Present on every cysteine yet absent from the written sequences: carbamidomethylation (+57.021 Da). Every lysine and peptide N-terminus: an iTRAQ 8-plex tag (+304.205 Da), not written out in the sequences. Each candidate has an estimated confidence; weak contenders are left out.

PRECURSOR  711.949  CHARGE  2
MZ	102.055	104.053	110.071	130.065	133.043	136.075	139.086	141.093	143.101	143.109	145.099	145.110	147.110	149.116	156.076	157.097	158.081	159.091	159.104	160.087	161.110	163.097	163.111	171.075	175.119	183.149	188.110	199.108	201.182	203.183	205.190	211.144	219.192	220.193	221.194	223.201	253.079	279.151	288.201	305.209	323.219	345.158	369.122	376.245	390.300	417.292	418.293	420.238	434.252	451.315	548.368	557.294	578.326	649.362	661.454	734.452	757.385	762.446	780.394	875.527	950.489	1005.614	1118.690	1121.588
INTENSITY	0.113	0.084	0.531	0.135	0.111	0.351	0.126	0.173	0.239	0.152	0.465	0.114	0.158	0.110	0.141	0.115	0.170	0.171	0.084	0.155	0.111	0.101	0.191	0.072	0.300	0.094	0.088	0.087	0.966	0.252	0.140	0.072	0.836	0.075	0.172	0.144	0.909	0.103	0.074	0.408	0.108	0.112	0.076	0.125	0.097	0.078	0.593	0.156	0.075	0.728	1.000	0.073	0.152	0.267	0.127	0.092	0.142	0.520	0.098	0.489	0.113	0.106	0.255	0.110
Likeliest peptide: LCALLPK
Conf.: 99%
Share of listed intensity explained: 30%
Order not fixed by the main ion series: none
Fragment assignments: 133.04 [imm(C(cam))] | 345.16 [internal-CAL] | 390.30 [a1] | 418.29 [b1] | 451.32 [y1] | 548.37 [y2] | 578.33 [b2] | 649.36 [b3] | 661.45 [y3] | 734.45 [a4] | 762.45 [b4] | 875.53 [b5] | 1005.61 [y6]

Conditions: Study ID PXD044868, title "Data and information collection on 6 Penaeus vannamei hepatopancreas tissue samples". Sample source (organism): Penaeus vannamei. Digestion was done with trypsin. Instrument of acquisition: Q Exactive HF.